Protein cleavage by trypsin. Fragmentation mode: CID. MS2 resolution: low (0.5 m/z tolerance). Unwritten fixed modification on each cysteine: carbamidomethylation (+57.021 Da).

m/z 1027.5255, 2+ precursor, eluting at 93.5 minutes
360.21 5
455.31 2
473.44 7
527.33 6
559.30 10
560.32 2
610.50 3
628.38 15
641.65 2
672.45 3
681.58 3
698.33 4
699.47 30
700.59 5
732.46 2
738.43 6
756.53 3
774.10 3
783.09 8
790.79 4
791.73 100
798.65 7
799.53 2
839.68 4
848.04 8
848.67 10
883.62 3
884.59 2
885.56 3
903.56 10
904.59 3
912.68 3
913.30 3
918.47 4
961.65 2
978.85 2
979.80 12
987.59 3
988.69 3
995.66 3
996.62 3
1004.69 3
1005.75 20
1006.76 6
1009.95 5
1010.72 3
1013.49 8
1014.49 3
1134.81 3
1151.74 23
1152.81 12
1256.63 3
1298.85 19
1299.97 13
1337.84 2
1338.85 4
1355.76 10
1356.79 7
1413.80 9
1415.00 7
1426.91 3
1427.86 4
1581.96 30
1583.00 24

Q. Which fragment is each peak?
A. 527.33 is y4, 628.38 is y5 +T, 699.47 is y6 +A, 798.65 is y7 +V, 1151.74 is y10 +QPQ, 1298.85 is y11 +F, 1413.80 is y12 +D, 1581.96 is y14 +PA, 791.73 is y14^2+, 848.04 is y15^2+ +L, 912.68 is y16^2+ +E, 360.21 is b3 +TEE, 473.44 is b4 +L, 756.53 is b7 +PAD, 903.56 is b8 +F, 1256.63 is b11 +QPQ, 1355.76 is b12 +V, 1426.91 is b13 +A, 610.50 is y5-H2O, 681.58 is y6-H2O, 1005.75 is y9-H2O, 455.31 is b4-H2O, 738.43 is b7-H2O, 885.56 is b8-H2O, 1013.49 is b9-H2O, 1337.84 is b12-H2O, 1338.85 is b12-NH3, 700.59 is y6 13C, 799.53 is y7 13C, 904.59 is b8 13C, 1006.76 is y9-H2O 13C, 1152.81 is y10 13C, 1299.97 is y11 13C, 1356.79 is b12 13C, 1415.00 is y12 13C, 1583.00 is y14 13C

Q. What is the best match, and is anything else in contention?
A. TEELPADFQPQVATTQLR[+10.0083] (99%)

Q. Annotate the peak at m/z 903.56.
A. You are looking at b8 at m/z 903.56, which corresponds to the first 8 residues (TEELPADF), charge 1+.

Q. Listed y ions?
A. y4, y5, y6, y7, y10, y11, y12, y14, y15 and y16.

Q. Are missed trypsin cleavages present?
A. Zero.